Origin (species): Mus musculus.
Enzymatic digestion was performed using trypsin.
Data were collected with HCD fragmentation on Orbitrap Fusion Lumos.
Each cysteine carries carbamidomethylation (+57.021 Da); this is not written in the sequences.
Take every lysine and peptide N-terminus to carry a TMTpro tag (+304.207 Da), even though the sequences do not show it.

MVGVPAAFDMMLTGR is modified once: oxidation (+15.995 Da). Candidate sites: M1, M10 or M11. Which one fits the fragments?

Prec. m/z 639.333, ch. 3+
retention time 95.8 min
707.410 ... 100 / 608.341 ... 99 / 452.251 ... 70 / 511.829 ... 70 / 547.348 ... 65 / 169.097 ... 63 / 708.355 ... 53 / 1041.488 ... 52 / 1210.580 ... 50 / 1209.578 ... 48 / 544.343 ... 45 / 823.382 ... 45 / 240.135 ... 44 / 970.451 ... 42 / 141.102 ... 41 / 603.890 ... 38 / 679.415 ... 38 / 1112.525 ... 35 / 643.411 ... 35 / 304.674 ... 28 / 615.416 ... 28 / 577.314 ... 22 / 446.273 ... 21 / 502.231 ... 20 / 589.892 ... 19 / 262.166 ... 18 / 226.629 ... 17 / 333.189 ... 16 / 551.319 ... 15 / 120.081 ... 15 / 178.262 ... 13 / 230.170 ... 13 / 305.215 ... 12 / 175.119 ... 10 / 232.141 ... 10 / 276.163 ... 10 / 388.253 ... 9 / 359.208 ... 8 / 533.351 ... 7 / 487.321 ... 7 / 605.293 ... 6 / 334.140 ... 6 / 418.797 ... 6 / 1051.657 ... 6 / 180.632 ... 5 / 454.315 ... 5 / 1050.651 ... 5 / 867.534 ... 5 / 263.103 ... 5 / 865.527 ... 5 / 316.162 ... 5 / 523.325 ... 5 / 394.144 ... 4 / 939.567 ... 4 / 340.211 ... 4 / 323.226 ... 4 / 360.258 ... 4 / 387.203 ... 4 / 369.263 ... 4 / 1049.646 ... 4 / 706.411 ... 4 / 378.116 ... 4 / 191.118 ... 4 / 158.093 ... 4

Site: M1. Peptide: M[+15.9949]VGVPAAFDMMLTGR. The fragment evidence, b1+ at 452.251, b3+ at 608.341 and b4+ at 707.410, agrees with M1 but not with M10. There is a fit between b1+ at 452.251, b3+ at 608.341 and b4+ at 707.410 and M1, and none between b1+ at 452.251, b3+ at 608.341 and b4+ at 707.410 and M11.

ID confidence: 99%
Matched peaks: 175.119 is y1+; 232.141 is y2+; 333.189 is y3+; 446.273 is y4+; 577.314 is y5+; 708.355 is y6+; 823.382 is y7+; 970.451 is y8+; 1041.488 is y9+; 1112.525 is y10+; 1209.578 is y11+; 605.293 is y11++; 452.251 is b1+; 551.319 is b2+; 608.341 is b3+; 707.410 is b4+; 158.093 is y1-NH3+; 316.162 is y3-NH3+; 487.321 is b2-CH4SO+; 544.343 is b3-CH4SO+; 643.411 is b4-CH4SO+; 523.325 is a2+; 679.415 is a4+; 141.102 is int. PA-CO; 169.097 is int. PA; 240.135 is int. PAA; 263.103 is int. FD; 334.140 is int. AFD; 378.116 is int. DMM; 387.203 is int. PAAF; 394.144 is int. FDM; 502.231 is int. PAAFD; 120.081 is imm F; 305.215 is cleaved tag; 1210.580 is y11+ M+1